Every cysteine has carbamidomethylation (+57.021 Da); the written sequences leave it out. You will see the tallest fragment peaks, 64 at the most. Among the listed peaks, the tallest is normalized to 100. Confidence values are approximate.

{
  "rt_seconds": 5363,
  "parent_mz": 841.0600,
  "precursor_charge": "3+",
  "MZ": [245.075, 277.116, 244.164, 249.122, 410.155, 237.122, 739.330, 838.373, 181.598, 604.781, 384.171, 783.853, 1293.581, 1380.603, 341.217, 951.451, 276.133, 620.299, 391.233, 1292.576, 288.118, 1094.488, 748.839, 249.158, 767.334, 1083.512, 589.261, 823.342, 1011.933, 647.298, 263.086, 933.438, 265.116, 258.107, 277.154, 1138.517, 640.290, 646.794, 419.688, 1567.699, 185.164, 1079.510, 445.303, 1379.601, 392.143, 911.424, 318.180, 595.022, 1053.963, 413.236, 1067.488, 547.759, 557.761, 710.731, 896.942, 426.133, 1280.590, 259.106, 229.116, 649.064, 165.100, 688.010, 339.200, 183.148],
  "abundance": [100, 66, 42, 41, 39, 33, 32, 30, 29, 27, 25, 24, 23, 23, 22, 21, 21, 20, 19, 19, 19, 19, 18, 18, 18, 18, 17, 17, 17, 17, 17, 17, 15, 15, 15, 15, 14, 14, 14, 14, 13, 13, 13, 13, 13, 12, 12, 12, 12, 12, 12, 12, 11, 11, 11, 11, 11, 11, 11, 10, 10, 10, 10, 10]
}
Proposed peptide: FQSSAVM[Oxidation]ALQEASEAYLVGLFED
Confidence: fairly confident
Other contenders: n/a
Elemental formula: C112H169N25O39S
Precursor mass error: -5.9 ppm
Explained intensity: 28%
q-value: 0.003
Peptide ends: one end was not made by the enzyme
Identified fragments: 245.08 (y2-H2O), 259.11 (b2-NH3), 263.09 (y2), 276.13 (b2), 288.12 (int. EAS), 318.18 (int. GLF), 392.14 (y3-H2O), 410.16 (y3), 620.30 (b6), 767.33 (b7), 838.37 (b8), 933.44 (b9-H2O), 951.45 (b9), 1079.51 (b10)

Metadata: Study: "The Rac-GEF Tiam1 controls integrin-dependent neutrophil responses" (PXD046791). Source organism: Mus musculus. Conditions of this sample: material: neutrophils; treatment: fMLP; bait GST-Rac1-G15A; extract: GST-Rac1-G15A pull-down, high-pH reversed-phase fractions. Proteins were subjected to digestion with trypsin. Data were collected with HCD fragmentation on Orbitrap Fusion Lumos.